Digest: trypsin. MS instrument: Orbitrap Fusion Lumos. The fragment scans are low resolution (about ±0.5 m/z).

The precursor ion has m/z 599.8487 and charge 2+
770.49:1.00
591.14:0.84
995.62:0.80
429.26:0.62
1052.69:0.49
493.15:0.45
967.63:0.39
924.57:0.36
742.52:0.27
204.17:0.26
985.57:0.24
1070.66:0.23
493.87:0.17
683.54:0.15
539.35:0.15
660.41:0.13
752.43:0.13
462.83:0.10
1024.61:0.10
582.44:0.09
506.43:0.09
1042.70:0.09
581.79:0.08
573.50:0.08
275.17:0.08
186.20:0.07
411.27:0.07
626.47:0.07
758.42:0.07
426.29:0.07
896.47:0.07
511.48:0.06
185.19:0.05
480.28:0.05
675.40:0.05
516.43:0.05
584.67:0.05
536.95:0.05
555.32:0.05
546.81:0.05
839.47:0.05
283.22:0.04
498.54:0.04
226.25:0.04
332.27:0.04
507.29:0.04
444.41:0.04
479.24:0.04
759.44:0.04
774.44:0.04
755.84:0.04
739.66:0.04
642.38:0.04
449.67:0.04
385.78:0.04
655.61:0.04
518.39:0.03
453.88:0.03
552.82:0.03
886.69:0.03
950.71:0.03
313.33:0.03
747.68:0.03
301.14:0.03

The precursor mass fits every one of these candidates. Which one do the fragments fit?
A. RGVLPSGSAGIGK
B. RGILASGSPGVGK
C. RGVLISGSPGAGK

Answer C: RGVLISGSPGAGK. Matches (b and y ions) = 10 for A, 14 for B and 23 for C.

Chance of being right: 99%
Peaks accounted for: 204.17 [y2], 275.17 [y3], 332.27 [y4], 429.26 [y5], 516.43 [y6], 573.50 [y7], 660.41 [y8], 985.57 [y11], 493.15 [y11^2+], 1042.70 [y12], 313.33 [b3], 426.29 [b4], 539.35 [b5], 626.47 [b6], 683.54 [b7], 770.49 [b8], 924.57 [b10], 462.83 [b10^2+], 995.62 [b11], 1052.69 [b12], 411.27 [y5-H2O], 555.32 [y7-H2O], 642.38 [y8-H2O], 752.43 [b8-H2O], 511.48 [a5], 742.52 [a8], 967.63 [a11 or y11-H2O], 1024.61 [y12-H2O or a12], 591.14 [prec-H2O^2+]